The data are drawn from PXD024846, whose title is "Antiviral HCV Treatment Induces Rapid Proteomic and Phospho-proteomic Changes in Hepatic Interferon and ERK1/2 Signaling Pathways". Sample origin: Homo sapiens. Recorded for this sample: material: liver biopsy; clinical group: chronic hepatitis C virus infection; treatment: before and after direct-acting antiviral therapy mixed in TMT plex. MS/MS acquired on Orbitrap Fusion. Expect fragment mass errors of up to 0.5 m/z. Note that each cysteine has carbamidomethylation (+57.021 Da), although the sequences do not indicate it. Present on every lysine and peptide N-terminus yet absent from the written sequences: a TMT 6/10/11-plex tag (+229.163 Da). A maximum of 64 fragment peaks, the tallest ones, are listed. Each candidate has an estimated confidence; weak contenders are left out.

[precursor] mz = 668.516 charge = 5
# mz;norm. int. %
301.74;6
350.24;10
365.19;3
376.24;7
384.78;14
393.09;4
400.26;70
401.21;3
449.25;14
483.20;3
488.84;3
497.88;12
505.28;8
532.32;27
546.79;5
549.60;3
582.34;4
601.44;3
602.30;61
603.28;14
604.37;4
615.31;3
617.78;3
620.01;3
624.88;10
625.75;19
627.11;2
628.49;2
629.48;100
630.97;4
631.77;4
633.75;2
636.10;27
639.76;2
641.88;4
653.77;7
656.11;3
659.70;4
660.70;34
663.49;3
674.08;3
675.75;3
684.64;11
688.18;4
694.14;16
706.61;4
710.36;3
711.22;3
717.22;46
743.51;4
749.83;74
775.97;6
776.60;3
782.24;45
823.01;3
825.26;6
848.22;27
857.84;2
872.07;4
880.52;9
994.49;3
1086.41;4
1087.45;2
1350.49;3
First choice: EKT[Phospho]PS[Phospho]PKEEDEEPES[Phospho]PPEK
Chance of being right: 99%
Modifications: phosphorylation on T3, phosphorylation on S5 and phosphorylation on S15; Chemical formula: C124[13C]16H227N26[15N]4O56P3; Share of listed intensity explained: 53%; Organism: Homo sapiens; Order not fixed by the main ion series: E1-E9, P13-S15
Annotated peaks: 749.83 [b12+++ or y15-H3PO4+++], 400.26 [b3-H3PO4++], 602.30 [y3], 717.22 [b12-H3PO4+++], 848.22 [b15-H3PO4+++ or y5-H2O], 532.32 [b5-H3PO4++], 625.75 [b9+++], 384.78 [y5-H3PO4++], 603.28 [y3 iso1], 497.88 [b4++ or y7-H3PO4++], 684.64 [y10-H3PO4++], 350.24 [y4++], 880.52 [b3-NH3 or b16-H3PO4+++], 505.28 [y2], 376.24 [y1], 301.74 [y3++], 546.79 [y7++], 675.75 [y9++], 1350.49 [y9]